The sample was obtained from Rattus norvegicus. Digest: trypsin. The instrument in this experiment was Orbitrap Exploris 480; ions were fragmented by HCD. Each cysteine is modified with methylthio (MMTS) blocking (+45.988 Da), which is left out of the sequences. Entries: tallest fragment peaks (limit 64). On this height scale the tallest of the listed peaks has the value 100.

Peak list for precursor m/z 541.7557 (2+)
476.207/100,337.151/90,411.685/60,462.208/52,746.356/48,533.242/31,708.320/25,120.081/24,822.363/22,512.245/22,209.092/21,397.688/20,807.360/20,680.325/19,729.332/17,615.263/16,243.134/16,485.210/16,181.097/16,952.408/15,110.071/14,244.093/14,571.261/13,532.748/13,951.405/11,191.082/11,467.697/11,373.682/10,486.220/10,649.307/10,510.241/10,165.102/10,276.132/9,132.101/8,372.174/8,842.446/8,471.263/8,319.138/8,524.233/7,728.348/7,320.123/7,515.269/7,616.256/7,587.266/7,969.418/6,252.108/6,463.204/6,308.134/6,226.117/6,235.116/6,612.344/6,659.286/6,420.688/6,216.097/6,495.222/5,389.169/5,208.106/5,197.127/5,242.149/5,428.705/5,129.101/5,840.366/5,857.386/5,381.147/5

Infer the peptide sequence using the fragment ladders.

The precursor's neutral mass is 1081.497 Da, given m/z 541.7557 and charge 2+.

Start at 19.018 (water plus a proton) and follow the y series from the C-terminus:
y1 132.101: +113.083 = L/I
y? 512.245: +380.144 = residues not identified by this step
y? 649.307: +137.062 = H
y? 746.356: +97.049 = P
The whole peptide (MH+) lies 336.15 above the last y ion, matching residues not identified by this step

The b series is read from the N-terminus and starts from a proton (1.007):
b2 209.092: +208.085 = possibly A + H (order not shown)
b3 337.151: +128.059 = Q
b5 571.261: +234.110 = possibly A + Y, or F + S, or H + P (order not shown)
b6 708.320: +137.059 = H
b7 822.363: +114.043 = N
b8 951.405: +129.042 = E
Last b ion to whole peptide (MH+, less water): 113.09 = L/I

That gives [gap 208.085]QPHHNEL; these steps do not settle the rest. I and L are not distinguished.

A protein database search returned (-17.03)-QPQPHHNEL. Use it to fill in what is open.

- (-17.03)-QP: calculated 208.085, observed 208.085
Total: 1081.494 Da calculated, 1081.497 Da from the precursor.

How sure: 0.99
Assignments:
  132.101 y1
  512.245 y4
  649.307 y5
  746.356 y6
  373.682 y6++
  209.092 b2
  337.151 b3
  571.261 b5
  708.320 b6
  822.363 b7
  411.685 b7++
  951.405 b8
  476.207 b8++
  243.134 y2-H2O
  495.222 y4-NH3
  728.348 y6-H2O
  729.332 y6-NH3
  857.386 y7-NH3
  428.705 y7-H2O++
  191.082 b2-H2O
  319.138 b3-H2O
  320.123 b3-NH3
  467.697 b8-NH3++
  181.097 a2
  680.325 a6
  532.748 prec-H2O++
  533.242 prec-NH3++
  216.097 internal NE-CO
  226.117 internal PQ
  235.116 internal PH
  244.093 internal NE
  252.108 internal HN
  389.169 internal HHN
  486.220 internal PHHN
  615.263 internal PHHNE
  110.071 imm H